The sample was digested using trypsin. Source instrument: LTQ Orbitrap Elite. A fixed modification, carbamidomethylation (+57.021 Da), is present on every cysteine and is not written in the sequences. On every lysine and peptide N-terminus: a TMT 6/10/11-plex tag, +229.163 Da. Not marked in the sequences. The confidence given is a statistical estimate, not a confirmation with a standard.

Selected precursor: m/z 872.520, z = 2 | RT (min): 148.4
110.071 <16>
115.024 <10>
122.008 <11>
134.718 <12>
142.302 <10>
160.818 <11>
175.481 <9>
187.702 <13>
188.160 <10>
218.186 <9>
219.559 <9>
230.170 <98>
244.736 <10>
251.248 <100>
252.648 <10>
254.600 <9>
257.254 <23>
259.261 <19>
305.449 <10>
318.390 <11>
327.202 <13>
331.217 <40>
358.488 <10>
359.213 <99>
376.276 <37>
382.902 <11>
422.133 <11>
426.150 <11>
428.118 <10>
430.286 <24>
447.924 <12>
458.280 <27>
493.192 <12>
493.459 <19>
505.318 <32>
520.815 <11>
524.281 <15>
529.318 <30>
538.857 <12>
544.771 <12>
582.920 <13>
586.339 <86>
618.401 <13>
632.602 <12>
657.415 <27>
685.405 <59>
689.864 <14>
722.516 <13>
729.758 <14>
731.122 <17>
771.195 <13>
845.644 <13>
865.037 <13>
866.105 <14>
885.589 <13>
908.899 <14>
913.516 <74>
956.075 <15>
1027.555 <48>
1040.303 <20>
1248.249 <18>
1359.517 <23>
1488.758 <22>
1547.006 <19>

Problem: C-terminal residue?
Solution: Lysine (K).

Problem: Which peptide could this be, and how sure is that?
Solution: {"EVAGVLDNVLEK": "99%"}

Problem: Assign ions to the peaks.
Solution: [(376.276, "y1"), (505.318, "y2"), (618.401, "y3"), (359.213, "b1"), (458.280, "b2"), (529.318, "b3"), (586.339, "b4"), (685.405, "b5"), (913.516, "b7"), (1027.555, "b8"), (331.217, "a1"), (430.286, "a2"), (657.415, "a5"), (327.202, "int(NVL)"), (230.170, "whole tag")]

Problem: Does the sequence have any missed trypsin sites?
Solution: Zero.

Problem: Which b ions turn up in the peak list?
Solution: b1, b2, b3, b4, b5, b7 and b8.

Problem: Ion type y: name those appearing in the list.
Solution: y1, y2 and y3.